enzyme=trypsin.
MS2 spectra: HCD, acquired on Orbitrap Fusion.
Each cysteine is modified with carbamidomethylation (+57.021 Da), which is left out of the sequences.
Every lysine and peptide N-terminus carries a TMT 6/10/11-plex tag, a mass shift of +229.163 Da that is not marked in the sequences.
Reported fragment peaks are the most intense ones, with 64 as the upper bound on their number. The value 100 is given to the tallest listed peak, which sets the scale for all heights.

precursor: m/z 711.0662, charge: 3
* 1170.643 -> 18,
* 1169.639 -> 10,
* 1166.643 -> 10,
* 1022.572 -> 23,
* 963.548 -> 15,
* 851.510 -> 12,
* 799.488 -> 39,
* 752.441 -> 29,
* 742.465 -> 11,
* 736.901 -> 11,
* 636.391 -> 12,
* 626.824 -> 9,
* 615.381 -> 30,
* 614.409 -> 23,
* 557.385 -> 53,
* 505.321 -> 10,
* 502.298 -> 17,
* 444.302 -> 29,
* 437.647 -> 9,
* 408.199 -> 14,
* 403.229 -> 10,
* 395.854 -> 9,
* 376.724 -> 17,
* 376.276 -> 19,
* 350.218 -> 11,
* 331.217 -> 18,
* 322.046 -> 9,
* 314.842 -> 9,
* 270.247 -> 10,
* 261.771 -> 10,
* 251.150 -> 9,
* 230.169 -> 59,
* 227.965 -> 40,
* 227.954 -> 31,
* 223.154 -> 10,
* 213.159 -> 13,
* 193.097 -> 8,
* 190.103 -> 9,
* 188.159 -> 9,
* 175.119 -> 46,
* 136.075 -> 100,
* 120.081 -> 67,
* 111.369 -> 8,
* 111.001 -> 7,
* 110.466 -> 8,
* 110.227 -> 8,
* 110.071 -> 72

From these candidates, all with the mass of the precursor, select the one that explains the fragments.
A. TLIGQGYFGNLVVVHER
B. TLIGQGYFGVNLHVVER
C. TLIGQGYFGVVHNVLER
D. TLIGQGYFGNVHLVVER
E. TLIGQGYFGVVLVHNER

The answer is D, TLIGQGYFGNVHLVVER.

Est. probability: 99%
Interpreted peaks: 110.071 imm H | 120.081 imm F | 136.075 imm Y | 175.119 y1+ | 213.159 internal LV | 223.154 internal HL-CO | 230.169 cleaved tag | 251.150 internal HL | 331.217 b1+ | 350.218 internal VHL | 376.724 y6++ | 403.229 y3+ | 408.199 internal GNVH | 444.302 b2+ | 502.298 y4+ | 557.385 b3+ | 614.409 b4+ | 615.381 y5+ | 742.465 b5+ | 752.441 y6+ | 799.488 b6+ | 851.510 y7+ | 1022.572 y9+ | 1166.643 b9+ | 1169.639 y10+